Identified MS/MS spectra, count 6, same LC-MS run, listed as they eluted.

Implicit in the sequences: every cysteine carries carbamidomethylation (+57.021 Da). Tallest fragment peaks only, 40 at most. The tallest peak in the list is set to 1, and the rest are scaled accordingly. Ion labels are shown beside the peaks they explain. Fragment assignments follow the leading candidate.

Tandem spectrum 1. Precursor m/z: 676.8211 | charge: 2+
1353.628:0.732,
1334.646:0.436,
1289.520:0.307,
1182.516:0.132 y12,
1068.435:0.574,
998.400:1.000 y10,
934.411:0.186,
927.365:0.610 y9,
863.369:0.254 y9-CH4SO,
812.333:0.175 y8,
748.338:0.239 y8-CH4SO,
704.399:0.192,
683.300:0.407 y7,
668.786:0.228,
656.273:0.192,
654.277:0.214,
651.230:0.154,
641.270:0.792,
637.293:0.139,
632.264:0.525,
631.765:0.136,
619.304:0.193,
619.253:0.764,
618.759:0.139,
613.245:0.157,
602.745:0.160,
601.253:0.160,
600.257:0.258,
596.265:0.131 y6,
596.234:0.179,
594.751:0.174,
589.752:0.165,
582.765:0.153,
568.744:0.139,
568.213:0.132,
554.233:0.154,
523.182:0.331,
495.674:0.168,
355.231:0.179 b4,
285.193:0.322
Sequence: GILAADESTGSM(ox)GK
Confidence: 90%
Other possibilities: none found
Share of listed intensity explained: 27%; Bonds covered: 6 of 13; Residues the ladder does not order: G1-I2, L3-A4, T9-K14

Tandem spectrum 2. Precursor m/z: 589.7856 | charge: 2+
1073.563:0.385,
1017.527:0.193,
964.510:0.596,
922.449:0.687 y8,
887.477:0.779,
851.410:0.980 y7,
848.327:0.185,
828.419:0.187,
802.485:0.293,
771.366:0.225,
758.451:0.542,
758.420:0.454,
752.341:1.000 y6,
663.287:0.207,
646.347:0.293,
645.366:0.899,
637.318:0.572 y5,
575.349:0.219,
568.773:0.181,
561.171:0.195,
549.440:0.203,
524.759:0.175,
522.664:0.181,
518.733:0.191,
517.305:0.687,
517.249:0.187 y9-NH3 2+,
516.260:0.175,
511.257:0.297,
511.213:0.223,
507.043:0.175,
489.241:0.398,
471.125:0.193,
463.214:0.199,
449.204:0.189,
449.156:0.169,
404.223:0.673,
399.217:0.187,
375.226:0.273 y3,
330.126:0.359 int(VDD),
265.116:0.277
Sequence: AGQAVDDFIDK
Confidence: 99%
Other possibilities: none found
Share of listed intensity explained: 28%; Bonds covered: 5 of 10; Residues the ladder does not order: A1-Q3, D7-F8, I9-K11
Probable second peptide in the scan: YEELQITAGR (2+), giving y4 404.223; y5 517.305; y6 645.366; y7 758.451

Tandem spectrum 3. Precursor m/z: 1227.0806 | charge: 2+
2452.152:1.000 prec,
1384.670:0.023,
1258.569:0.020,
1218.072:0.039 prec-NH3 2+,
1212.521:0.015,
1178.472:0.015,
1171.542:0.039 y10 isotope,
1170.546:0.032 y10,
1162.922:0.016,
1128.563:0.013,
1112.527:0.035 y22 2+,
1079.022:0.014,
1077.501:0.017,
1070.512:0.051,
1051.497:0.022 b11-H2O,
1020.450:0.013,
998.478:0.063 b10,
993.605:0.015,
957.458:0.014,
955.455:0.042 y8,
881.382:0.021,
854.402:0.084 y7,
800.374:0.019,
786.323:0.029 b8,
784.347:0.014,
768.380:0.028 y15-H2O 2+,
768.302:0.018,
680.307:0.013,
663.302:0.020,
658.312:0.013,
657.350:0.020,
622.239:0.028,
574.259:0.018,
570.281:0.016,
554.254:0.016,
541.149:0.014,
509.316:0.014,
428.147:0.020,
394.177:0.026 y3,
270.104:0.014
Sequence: EVANEGDALVAGGVSQTPSYLSCK selected as M+1
Confidence: 90%
Other possibilities: none found
Share of listed intensity explained: 74%; Bonds covered: 7 of 23; Residues the ladder does not order: E1-V2, A3-A8, L9-V10, A11-V14, S15-Q16, P18-L21, S22-K24

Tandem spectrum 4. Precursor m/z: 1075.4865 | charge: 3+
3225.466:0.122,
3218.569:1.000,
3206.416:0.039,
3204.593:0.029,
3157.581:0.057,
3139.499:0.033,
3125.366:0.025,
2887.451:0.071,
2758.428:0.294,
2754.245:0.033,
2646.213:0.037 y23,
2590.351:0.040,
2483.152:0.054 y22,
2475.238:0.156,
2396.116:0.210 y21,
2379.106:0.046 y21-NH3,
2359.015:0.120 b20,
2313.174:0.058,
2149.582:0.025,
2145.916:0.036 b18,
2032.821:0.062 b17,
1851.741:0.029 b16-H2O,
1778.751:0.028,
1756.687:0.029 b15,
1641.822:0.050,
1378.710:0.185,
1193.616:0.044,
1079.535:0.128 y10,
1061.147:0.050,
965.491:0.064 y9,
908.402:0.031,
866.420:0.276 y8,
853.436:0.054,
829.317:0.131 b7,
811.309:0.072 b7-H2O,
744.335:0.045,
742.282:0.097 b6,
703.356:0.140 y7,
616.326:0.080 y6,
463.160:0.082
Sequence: TMSMQYSPPELSEDCLYLNVYSPAEATK
Confidence: 90%
Other possibilities: none found
Share of listed intensity explained: 39%; Bonds covered: 10 of 27; Source protein: Carboxylic ester hydrolase (ces3, A0A8C9ZGY3); Residues the ladder does not order: T1-Q5, P8-C15, L16-Y17, P23-K28

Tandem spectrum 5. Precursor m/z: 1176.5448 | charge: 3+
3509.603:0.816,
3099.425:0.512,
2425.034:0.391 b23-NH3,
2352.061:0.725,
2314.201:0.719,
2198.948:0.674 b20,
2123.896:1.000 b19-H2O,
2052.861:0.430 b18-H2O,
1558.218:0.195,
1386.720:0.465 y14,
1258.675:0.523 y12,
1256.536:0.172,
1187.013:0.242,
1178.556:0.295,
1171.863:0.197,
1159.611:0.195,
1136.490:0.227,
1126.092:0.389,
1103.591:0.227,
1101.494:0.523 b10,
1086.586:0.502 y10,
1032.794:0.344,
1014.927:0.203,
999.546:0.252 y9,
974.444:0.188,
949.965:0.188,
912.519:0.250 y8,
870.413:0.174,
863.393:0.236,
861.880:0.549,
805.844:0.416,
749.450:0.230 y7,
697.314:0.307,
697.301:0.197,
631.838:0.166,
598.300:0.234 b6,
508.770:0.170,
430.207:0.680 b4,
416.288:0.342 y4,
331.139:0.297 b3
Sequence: CGLVPAM(ox)VEQYESELCSTAGATASSYYAVAVVK
Confidence: 90%
Other possibilities: none found
Share of listed intensity explained: 46%; Bonds covered: 12 of 32; Source protein: Serotransferrin (tfa, A0A8D0AFZ3); Residues the ladder does not order: C1-L3, P5-A6, M7-Q10, Y11-A19, T22-A23, Y27-V29, A30-K33

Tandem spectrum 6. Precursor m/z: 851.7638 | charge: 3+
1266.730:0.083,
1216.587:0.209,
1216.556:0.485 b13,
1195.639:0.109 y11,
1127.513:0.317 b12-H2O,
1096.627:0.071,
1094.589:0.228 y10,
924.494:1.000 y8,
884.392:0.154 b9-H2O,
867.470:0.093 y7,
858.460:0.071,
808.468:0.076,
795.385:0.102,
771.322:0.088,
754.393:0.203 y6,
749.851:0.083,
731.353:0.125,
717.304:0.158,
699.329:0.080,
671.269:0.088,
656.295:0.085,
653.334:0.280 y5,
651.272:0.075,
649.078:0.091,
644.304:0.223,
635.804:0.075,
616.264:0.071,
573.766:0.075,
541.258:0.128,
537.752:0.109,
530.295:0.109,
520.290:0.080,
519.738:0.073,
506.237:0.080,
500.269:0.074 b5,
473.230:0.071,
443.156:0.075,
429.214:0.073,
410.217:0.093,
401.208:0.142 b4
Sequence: ATLDVDETGATAAAATGIGITLMSFR
Confidence: 90%
Other possibilities: none found
Share of listed intensity explained: 52%; Bonds covered: 9 of 25; Source protein: Thyroxine-binding globulin (LOC116062600, A0A8D0AAG2); Residues the ladder does not order: A1-D4, D6-A13, G17-I18, L22-R26

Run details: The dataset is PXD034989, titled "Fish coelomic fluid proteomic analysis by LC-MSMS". Enzymatic digestion was performed using trypsin. The instrument was timsTOF Pro.